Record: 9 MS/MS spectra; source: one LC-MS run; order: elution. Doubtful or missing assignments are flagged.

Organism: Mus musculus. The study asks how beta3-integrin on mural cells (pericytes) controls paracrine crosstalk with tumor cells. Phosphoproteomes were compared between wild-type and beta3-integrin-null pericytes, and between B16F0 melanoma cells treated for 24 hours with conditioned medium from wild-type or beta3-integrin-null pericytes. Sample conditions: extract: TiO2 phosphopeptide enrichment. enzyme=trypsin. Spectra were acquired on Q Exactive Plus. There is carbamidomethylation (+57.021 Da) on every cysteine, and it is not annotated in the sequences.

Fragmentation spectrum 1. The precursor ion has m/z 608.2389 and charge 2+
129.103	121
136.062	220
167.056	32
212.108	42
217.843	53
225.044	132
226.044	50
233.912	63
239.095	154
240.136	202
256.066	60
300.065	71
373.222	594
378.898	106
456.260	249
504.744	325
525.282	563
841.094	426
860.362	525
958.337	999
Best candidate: EKDECT(ph)PTR [probable]
Error: -0.5 ppm
Order not fixed by the main ion series: E1-K2, D3-T6, P7-R9
Peaks accounted for: {"y3 +PTR": 373.222, "y7": 958.337, "y4-98": 456.260, "y7-98": 860.362, "b2-18": 240.136}

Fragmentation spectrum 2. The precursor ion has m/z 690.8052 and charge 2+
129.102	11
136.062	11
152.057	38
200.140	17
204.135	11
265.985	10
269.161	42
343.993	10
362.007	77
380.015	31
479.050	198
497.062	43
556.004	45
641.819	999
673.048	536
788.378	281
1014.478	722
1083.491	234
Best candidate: KAS(ph)PEPEGETAGK [probable]
Error: -0.8 ppm
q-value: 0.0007
Order not fixed by the main ion series: K1-A2, P4-E5, P6-A11, G12-K13
Peaks accounted for: {"y2 +GK": 204.135, "y8": 788.378, "y10 +PE": 1014.478, "b2 +KA": 200.140, "y1-18": 129.102, "y11-98": 1083.491, "b3-98": 269.161, "precursor-98^2": 641.819}

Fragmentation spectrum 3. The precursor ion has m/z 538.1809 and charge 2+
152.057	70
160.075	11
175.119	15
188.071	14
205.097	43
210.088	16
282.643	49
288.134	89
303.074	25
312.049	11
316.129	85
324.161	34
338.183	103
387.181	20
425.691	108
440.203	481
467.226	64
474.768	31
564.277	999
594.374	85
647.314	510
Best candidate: S(ph)YT(ph)PEYR [probable]
Error: +1.1 ppm
Order not fixed by the main ion series: S1-T3
Peaks accounted for: {"y1 +R": 175.119, "y2 +Y": 338.183, "y3 +E": 467.226, "y4 +P": 564.277, "y4^2": 282.643, "y5-98": 647.314, "y5-98^2": 324.161, "a2": 303.074}

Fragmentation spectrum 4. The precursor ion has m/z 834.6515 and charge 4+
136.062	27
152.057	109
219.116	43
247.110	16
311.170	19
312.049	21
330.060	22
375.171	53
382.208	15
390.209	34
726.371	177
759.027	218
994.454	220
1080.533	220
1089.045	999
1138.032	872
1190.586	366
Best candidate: M(ox)VQASSQSLLPPAQDRPRS(ph)PVPSAFSDQSR [possible]
Peaks accounted for: {"y3 +QSR": 390.209, "y9": 994.454, "y11 +PV": 1190.586, "y20^2": 1138.032, "y20^3": 759.027, "b2 +M(ox)V": 247.110, "b3 +Q": 375.171, "y20-98^2": 1089.045, "b3-64": 311.170, "b4-64": 382.208, "a2": 219.116}

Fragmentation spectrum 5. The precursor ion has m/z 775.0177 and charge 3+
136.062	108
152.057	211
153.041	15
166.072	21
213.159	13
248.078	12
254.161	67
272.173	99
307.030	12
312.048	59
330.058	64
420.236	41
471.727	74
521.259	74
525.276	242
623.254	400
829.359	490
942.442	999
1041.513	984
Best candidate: RPPS(ph)PDVIVLSDSEQPSS(ph)PR [likely]; else RPPS(ph)PDVIVLSDSEQPS(ph)SPR [unlikely]
Peaks accounted for (best match): {"y2 +PR": 272.173, "y5 +PSS(ph)": 623.254, "b2 +RP": 254.161, "b7": 829.359, "b8 +I": 942.442, "b8^2": 471.727, "b9 +V": 1041.513, "b9^2": 521.259, "y5-98": 525.276, "b4-98": 420.236, "internal VI": 213.159}

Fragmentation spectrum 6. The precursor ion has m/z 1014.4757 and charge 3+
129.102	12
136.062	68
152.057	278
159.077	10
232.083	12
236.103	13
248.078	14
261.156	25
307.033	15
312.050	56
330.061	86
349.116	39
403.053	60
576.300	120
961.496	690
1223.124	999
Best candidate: TGSSS(ph)PPGGLSKPGSQLDSM(ox)LGSLQSDLNK [unlikely]; else TGSS(ph)SPPGGLSKPGSQLDSM(ox)LGSLQSDLNK [unlikely]; else TGS(ph)SSPPGGLSKPGSQLDSM(ox)LGSLQSDLNK [unlikely]
Peaks accounted for (best match): {"y2 +NK": 261.156, "y5 +SDL": 576.300, "y9": 961.496, "y24^2": 1223.124, "b2 +TG": 159.077, "y1-18": 129.102}

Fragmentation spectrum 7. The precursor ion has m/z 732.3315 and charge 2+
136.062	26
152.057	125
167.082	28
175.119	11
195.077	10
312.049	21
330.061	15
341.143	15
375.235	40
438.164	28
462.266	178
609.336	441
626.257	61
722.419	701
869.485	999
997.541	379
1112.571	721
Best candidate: SS(ph)PDQFLFSSLR [likely]; else S(ph)SPDQFLFSSLR [unlikely]
Peaks accounted for (best match): {"y1 +R": 175.119, "y3 +SL": 375.235, "y4 +S": 462.266, "y5 +F": 609.336, "y6 +L": 722.419, "y7 +F": 869.485, "y8 +Q": 997.541, "y9 +D": 1112.571, "internal PDQ": 341.143}

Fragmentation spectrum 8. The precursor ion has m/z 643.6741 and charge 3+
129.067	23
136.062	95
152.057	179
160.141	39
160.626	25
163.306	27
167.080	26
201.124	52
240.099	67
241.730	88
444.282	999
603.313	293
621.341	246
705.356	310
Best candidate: QQPPLGPSSSLLS(ph)LPSLK [unlikely]; else QQPPLGPSSS(ph)LLSLPSLK [unlikely]; else QQPPLGPSS(ph)SLLSLPSLK [unlikely]; else QQPPLGPS(ph)SSLLSLPSLK [unlikely]
Peaks accounted for (best match): {"y4": 444.282, "b6": 621.341, "b2-17": 240.099, "b6-18": 603.313, "internal SL": 201.124}

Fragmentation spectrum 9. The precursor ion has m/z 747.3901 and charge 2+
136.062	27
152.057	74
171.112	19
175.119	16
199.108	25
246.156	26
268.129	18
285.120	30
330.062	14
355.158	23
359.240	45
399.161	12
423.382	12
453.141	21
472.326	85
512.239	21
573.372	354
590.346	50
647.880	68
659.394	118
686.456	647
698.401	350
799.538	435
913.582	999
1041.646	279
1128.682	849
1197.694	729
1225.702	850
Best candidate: TPS(ph)SQNLLTLLAR [probable]; else TPSS(ph)QNLLTLLAR [unlikely]
Error: +0.4 ppm
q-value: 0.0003
Order not fixed by the main ion series: T1-P2
Peaks accounted for (best match): {"y1 +R": 175.119, "y2 +A": 246.156, "y3 +L": 359.240, "y4 +L": 472.326, "y5 +T": 573.372, "y6 +L": 686.456, "y7 +L": 799.538, "y8 +N": 913.582, "y9 +Q": 1041.646, "y10 +S": 1128.682, "b2 +TP": 199.108, "b4 +S(ph)S": 453.141, "y11-98": 1197.694, "y12-98^2": 647.880, "b3-98": 268.129, "b4-98": 355.158, "a2": 171.112, "precursor-98^2": 698.401}